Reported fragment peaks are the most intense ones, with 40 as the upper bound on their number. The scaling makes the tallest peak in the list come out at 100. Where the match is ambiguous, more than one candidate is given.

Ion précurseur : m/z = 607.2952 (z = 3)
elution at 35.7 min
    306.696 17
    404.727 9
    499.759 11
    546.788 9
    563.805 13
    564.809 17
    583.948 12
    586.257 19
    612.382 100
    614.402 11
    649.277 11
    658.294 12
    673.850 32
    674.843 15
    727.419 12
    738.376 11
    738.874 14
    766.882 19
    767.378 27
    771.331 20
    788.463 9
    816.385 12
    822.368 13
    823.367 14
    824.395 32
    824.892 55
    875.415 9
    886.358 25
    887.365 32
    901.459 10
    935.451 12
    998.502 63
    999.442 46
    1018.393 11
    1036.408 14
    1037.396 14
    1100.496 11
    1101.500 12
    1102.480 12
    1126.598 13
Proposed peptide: ATDGEGYKPC(pam)DPQVIR
Confidence in the match: high, 99%
Close rivals: nothing close
Share of listed intensity explained: 56%; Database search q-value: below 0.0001; Species: Homo sapiens; Specificity: one end was not made by the enzyme
Labelled peaks:
306.696 → y5^2+
499.759 → y8^2+
563.805 → y9^2+
612.382 → y5
673.850 → y11^2+
727.419 → y6
738.376 → y12^2+
738.874 → y12^2+ 13C
766.882 → y13^2+
767.378 → y13^2+ 13C
822.368 → b8
823.367 → b15^2+
824.395 → y14^2+
824.892 → y14^2+ 13C
901.459 → y7
998.502 → y8
1126.598 → y9

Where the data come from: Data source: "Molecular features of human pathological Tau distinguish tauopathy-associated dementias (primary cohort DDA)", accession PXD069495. This one is from Homo sapiens. Recorded for this sample: material: cerebral cortex; clinical group: Alzheimer disease; extract: sarkosyl-insoluble fraction. enzyme=trypsin. Spectra were acquired on timsTOF Pro.